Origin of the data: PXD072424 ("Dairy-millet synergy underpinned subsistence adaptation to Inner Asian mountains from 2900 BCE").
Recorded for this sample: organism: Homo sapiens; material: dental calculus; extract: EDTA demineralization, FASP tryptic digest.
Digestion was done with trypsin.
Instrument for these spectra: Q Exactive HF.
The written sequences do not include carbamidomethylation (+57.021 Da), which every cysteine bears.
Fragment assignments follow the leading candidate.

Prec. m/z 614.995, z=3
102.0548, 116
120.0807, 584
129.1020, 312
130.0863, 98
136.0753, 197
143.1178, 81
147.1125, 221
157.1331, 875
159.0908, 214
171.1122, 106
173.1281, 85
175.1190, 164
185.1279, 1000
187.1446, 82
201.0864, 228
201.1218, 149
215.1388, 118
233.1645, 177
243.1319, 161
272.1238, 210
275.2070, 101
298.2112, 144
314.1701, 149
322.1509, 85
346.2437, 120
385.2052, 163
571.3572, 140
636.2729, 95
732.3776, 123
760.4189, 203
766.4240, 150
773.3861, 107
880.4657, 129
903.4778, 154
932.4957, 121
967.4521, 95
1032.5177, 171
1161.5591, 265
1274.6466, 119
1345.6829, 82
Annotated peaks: imm(E) = 102.0548, y1-H2O = 129.1020, y1-NH3 = 130.0863, y1 = 147.1125, b2 = 201.0864, b3 = 272.1238, b4 = 385.2052, y12 = 1274.6466, y13 = 1345.6829
Top hit: AEAILAVSDGAANDELRK - likely
Observed mass: 1841.963 Da